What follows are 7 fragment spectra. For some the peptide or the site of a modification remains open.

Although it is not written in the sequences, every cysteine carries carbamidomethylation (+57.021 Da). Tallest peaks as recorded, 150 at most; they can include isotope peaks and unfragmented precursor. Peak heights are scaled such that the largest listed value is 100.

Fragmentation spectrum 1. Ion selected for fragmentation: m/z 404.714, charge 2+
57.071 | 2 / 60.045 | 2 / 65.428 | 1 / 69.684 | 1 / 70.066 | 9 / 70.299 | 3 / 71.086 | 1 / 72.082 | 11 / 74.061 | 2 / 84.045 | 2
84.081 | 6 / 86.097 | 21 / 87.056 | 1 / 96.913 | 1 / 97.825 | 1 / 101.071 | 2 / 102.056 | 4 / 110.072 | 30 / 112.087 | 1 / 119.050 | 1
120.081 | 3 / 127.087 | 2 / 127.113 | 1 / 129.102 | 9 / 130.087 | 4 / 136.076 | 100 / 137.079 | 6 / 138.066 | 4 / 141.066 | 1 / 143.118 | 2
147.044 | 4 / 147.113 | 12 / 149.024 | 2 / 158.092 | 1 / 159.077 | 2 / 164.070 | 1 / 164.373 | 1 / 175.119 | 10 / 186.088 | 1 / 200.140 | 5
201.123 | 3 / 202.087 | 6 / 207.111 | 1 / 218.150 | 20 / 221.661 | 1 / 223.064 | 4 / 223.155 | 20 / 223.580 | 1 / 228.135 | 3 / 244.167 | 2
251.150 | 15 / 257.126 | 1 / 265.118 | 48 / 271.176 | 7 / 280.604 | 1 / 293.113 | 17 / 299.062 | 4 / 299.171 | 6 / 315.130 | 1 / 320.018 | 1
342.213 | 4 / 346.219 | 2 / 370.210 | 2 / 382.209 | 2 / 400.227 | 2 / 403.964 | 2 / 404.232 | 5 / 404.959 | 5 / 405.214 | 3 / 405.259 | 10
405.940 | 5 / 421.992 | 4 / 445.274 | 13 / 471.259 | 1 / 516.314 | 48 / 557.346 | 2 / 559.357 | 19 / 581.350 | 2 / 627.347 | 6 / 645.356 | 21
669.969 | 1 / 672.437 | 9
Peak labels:
mz,ion
147.113,y1
218.150,y2
445.274,y5
516.314,y6
645.356,y7
293.113,b2
129.102,y1-H2O
130.087,y1-NH3
200.140,y2-H2O
201.123,y2-NH3
627.347,y7-H2O
265.118,a2
186.088,internal-AGG
228.135,internal-GGI
299.171,internal-AGGI
315.130,internal-EAGG
84.045,Imm-E-H2O
84.081,Imm-K-NH3
86.097,Imm-L/I
102.056,Imm-E
136.076,Imm-Y
137.079,Imm-Y M+1
Plausible peptides:
1. YEAGGIAK (high)

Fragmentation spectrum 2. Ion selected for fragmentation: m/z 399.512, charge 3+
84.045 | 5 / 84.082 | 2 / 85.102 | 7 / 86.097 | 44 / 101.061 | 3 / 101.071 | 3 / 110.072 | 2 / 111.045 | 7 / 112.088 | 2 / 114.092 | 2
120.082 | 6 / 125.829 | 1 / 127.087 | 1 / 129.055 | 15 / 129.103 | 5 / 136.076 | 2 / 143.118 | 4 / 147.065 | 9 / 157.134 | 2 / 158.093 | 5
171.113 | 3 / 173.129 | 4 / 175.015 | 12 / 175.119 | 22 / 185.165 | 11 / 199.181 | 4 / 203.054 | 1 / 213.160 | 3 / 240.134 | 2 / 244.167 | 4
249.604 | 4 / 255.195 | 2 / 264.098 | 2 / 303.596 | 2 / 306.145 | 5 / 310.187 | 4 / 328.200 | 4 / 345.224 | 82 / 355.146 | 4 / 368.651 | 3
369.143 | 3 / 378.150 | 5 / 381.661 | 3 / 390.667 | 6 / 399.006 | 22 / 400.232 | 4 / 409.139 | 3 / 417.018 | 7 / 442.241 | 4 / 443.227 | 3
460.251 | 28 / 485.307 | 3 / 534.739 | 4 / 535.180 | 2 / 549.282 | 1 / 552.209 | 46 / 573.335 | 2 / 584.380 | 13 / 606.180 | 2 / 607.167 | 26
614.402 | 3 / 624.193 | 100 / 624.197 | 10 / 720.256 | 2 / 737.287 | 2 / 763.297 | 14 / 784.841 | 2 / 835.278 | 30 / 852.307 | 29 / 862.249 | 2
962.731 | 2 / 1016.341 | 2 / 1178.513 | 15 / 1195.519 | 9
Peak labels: no ion series assigned
Plausible peptides: unknown

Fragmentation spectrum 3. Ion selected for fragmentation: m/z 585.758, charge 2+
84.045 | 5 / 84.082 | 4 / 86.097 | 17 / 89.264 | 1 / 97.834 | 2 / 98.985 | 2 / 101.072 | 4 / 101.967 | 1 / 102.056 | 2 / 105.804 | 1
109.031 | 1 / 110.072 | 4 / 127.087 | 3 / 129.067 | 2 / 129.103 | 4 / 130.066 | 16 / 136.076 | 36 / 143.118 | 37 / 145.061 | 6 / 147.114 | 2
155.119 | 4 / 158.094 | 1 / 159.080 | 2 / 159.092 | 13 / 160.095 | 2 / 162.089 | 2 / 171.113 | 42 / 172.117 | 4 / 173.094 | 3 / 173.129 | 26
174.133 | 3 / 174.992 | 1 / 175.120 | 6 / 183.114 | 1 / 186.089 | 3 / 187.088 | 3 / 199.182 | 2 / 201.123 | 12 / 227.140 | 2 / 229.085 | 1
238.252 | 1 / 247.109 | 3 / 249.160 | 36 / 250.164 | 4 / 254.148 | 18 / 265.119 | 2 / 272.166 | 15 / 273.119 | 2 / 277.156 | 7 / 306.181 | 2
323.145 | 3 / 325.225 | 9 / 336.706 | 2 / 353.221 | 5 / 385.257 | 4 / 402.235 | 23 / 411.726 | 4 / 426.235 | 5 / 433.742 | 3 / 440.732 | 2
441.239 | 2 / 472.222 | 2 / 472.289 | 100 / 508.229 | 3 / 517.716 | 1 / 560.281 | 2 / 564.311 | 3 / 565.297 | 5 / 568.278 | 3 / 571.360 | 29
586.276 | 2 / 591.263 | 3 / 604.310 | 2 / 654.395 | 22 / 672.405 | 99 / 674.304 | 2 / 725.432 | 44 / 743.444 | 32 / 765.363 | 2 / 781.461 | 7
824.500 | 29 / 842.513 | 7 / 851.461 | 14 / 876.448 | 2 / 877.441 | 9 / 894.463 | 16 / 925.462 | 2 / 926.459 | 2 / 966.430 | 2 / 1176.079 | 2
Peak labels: no ion series assigned
Plausible peptides: unidentified

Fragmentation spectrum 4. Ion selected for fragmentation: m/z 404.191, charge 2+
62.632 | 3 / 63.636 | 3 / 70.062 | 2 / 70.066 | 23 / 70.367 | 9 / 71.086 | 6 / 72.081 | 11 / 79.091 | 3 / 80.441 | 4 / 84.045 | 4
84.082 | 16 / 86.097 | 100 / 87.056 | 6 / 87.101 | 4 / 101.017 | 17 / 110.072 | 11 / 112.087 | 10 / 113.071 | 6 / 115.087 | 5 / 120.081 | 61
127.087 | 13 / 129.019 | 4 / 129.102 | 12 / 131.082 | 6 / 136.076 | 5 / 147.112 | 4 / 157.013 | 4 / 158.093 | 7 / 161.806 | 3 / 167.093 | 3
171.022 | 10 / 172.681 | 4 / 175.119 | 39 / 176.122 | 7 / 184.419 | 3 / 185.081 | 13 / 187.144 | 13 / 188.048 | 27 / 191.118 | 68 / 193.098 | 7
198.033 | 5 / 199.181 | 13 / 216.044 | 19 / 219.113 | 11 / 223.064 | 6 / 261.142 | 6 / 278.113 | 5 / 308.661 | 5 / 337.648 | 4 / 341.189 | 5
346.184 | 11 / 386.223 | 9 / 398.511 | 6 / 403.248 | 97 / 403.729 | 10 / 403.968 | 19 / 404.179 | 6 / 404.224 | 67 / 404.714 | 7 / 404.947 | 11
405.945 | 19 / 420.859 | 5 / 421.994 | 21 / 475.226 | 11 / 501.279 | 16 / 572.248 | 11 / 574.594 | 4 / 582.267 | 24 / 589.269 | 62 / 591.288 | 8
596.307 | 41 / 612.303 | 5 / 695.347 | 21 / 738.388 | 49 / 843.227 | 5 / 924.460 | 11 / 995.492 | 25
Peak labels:
mz,ion
175.119,y1
346.184,y3
475.226,y4
589.269,y5
219.113,b2
158.093,y1-NH3
572.248,y5-NH3
191.118,a2
84.045,Imm-E-H2O
87.056,Imm-N
112.087,Imm-R-NH3
120.081,Imm-F
176.122,y1 M+1
Plausible peptides:
1. AFNEGNR (low)

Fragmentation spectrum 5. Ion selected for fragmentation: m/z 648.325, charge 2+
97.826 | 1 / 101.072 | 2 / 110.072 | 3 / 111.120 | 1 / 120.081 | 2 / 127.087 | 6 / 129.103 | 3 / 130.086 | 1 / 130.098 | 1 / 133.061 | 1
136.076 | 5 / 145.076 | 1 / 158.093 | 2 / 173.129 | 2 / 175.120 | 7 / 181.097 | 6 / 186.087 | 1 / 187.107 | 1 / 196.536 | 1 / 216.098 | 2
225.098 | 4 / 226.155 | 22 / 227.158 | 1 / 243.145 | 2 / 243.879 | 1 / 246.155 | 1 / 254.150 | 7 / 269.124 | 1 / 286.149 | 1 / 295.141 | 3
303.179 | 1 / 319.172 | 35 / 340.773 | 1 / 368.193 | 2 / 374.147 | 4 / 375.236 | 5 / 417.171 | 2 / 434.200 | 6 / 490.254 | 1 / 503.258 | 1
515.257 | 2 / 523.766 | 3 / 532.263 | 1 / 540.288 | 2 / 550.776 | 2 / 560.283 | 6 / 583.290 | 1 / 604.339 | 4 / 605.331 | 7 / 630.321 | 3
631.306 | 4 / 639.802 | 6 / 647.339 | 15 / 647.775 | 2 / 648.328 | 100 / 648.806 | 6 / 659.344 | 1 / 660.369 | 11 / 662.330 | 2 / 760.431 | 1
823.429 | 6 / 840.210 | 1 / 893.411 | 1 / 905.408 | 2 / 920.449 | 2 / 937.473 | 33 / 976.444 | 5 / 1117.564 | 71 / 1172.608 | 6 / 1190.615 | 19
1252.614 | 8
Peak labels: no ion series assigned
Plausible peptides: no confident match

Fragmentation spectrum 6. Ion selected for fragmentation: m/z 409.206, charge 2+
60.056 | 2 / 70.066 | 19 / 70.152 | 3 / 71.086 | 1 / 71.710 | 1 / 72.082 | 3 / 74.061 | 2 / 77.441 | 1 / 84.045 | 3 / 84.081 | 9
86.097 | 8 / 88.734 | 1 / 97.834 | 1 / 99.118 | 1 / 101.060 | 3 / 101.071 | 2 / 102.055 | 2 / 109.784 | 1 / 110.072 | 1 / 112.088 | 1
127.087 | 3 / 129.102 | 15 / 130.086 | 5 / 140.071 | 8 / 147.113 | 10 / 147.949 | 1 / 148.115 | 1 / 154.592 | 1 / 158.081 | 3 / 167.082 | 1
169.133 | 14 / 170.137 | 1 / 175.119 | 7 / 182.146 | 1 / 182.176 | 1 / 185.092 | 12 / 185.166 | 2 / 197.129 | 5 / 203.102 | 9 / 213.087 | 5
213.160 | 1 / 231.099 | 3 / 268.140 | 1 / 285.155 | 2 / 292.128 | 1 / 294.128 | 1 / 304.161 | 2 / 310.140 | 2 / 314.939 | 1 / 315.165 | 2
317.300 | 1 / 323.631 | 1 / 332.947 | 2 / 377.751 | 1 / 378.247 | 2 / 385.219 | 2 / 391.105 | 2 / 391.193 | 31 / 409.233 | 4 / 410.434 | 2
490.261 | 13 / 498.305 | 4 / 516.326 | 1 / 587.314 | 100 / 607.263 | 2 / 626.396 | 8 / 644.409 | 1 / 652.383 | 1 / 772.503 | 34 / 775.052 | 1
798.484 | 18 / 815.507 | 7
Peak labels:
mz,ion
175.119,y1
304.161,y2
391.193,y3
490.261,y4
587.314,y5
231.099,b2
285.155,y5-H2O^2+
213.087,b2-H2O
310.140,b3-H2O
102.055,a1
203.102,a2
169.133,internal-PV-CO
197.129,internal-PV
70.066,Imm-P
72.082,Imm-V
74.061,Imm-T
84.045,Imm-E-H2O
112.088,Imm-R-NH3
170.137,internal-PV-CO M+1
Plausible peptides:
1. ETPVSER (high)

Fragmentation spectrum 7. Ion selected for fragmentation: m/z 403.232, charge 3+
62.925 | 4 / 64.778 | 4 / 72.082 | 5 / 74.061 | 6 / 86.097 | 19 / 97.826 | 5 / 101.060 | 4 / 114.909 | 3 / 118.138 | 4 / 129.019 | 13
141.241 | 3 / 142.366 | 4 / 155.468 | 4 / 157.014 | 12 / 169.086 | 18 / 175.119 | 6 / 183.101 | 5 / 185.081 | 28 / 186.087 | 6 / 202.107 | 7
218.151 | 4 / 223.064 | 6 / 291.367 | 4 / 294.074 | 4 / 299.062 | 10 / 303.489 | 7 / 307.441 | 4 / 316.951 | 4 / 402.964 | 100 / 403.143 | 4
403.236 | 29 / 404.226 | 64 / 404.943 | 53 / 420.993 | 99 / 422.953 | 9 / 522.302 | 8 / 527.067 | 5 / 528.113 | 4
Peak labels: no ion series assigned
Plausible peptides: unknown

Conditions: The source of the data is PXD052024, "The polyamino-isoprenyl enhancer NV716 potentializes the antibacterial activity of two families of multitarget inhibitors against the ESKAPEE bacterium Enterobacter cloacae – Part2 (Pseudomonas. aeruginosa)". Species sampled: Pseudomonas aeruginosa BWHPSA046. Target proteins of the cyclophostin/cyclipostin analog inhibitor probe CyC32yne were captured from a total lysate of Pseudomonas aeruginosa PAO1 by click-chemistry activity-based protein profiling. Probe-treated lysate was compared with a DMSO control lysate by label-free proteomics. The digesting enzyme was trypsin. The instrument was Q Exactive Plus. Where isotope peaks gave a fragment's charge, it was converted to its singly charged m/z.